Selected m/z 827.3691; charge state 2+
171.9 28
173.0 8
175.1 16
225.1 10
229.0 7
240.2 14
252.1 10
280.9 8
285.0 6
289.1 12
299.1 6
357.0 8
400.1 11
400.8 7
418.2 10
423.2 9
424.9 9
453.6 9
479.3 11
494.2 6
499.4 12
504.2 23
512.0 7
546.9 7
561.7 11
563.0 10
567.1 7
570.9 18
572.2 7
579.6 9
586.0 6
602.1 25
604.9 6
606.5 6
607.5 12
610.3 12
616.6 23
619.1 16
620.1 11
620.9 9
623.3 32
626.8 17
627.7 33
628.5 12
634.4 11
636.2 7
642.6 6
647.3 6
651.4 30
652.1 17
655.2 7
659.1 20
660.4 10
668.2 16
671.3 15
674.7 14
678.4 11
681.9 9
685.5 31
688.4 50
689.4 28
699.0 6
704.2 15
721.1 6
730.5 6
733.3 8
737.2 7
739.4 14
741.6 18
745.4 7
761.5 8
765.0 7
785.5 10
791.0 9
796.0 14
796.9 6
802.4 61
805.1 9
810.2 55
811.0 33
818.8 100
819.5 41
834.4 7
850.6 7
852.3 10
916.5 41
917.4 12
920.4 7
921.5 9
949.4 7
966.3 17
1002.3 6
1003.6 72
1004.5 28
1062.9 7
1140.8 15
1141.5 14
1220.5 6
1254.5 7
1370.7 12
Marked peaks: 171.9 -> b2, 175.1 -> y1, 285.0 -> b3, 289.1 -> y2, 400.1 -> b4, 504.2 -> y4, 570.9 -> y10 2+, 623.3 -> a6, 627.7 -> y11 2+, 634.4 -> b6-NH3, 651.4 -> b6, 671.3 -> y6-NH3, 685.5 -> y12 2+, 688.4 -> y6, 689.4 -> y6 isotope, 785.5 -> y7-NH3, 802.4 -> y7, 818.8 -> parent-H2O 2+, 834.4 -> b8-H2O, 852.3 -> b8, 916.5 -> y8, 917.4 -> y8 isotope, 949.4 -> b9-NH3, 966.3 -> b9, 1003.6 -> y9, 1004.5 -> y9 isotope, 1254.5 -> y11
Putative peptide: GNLDNHSNNPSNTNR (0.99)
Share of listed intensity explained: 46%; Bond coverage: 11 of 14; From protein: Peptidase C45 acyl-coenzyme A:6-aminopenicillanic acid acyl-transferase (Ccel_3232, B8I0W6); Residues: 328-342; Measured neutral mass: 1652.724 Da

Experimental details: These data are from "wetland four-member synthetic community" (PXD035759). Conditions of this sample: organism: Ruminiclostridium cellulolyticum + Desulfovibrio vulgaris + Methanospirillum hungatei + Methanosaeta concilii; strain: H10 + Hildenborough + JF-1 + GP6; material: cells (quad-culture cell pellet); medium: modified VM medium with 10 g/L cellulose. Digestion protease: trypsin. The instrument in this experiment was LTQ Orbitrap Elite; ions were fragmented by HCD. Expect fragment mass errors of up to 0.5 m/z.